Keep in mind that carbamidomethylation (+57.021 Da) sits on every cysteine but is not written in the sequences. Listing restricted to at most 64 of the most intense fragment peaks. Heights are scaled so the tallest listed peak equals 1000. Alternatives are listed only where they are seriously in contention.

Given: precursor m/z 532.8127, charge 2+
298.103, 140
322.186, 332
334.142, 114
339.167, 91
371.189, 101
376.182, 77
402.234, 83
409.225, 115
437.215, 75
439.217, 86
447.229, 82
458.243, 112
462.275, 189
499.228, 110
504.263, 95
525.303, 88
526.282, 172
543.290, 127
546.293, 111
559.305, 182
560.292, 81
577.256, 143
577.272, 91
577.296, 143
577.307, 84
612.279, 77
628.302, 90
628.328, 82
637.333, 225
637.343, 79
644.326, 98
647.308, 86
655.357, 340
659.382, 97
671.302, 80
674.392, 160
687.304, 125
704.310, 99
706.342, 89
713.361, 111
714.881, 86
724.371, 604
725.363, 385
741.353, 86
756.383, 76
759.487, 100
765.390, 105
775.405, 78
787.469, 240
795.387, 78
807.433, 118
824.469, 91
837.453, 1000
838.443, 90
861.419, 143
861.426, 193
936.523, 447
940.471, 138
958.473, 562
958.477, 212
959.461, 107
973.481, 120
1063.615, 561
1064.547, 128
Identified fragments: y4 462.275, y5 +D 577.296, y6 +F 724.371, y7 +I 837.453, y8 +V 936.523, b6 674.392, b7 +L 787.469, internal-FDA 334.142
Assignment: KVIFDALMK
Estimated confidence: confident
Mods: none | Chemical formula: C50H85N11O12S | Monoisotopic mass: 1063.6100 Da | Precursor error: +0.8 ppm | Bond coverage: 7 of 8 | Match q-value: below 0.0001 | From protein: DUF4835 family protein (D1632_01270, A0A3M7LD17) | Observed mass: 1063.611 Da | Order taken from the database: M8-K9

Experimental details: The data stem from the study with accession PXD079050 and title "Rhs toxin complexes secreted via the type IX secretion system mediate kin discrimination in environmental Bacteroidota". Source organism: Chryseobacterium nematophagum. The enzyme used for digestion was trypsin. The peptides were measured on timsTOF HT.